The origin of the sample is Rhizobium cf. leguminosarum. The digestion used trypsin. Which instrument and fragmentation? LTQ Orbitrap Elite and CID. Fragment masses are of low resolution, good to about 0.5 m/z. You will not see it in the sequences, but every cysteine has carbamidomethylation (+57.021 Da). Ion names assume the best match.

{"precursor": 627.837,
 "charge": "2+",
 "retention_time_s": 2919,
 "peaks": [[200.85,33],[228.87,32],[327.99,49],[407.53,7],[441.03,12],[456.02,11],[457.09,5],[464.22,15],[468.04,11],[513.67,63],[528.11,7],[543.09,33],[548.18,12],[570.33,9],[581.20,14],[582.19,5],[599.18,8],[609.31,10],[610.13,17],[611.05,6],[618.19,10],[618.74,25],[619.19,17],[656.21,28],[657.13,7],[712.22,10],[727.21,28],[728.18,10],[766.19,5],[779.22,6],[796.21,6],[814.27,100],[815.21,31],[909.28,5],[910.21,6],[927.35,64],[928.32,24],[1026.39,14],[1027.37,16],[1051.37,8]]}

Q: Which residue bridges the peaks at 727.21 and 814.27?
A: For a gap of 87.06, the match is serine (S), with residue mass 87.03.

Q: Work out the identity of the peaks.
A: y4 (456.02); y5 (543.09); y6 (656.21); y7 (727.21); y8 (814.27); y8++ (407.53); y9 (927.35); y9++ (464.22); y10 (1026.39); y10++ (513.67); y11++ (570.33); b2 (228.87); b3 (327.99); b4 (441.03); b5 (528.11); b6 (599.18); b7 (712.22); b10 (1051.37); y8-H2O (796.21); y9-H2O (909.28); y9-NH3 (910.21); b6-H2O (581.20); a2 (200.85); precursor-H2O++ (618.74); y6 13C (657.13); y7 13C (728.18); y8 13C (815.21); y9 13C (928.32)

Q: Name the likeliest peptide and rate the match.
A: DIVISALSDHGK
Match confidence: very strong

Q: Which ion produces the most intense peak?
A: The signal at m/z 814.27 is annotated y8: the last 8 residues (SALSDHGK), charge 1+.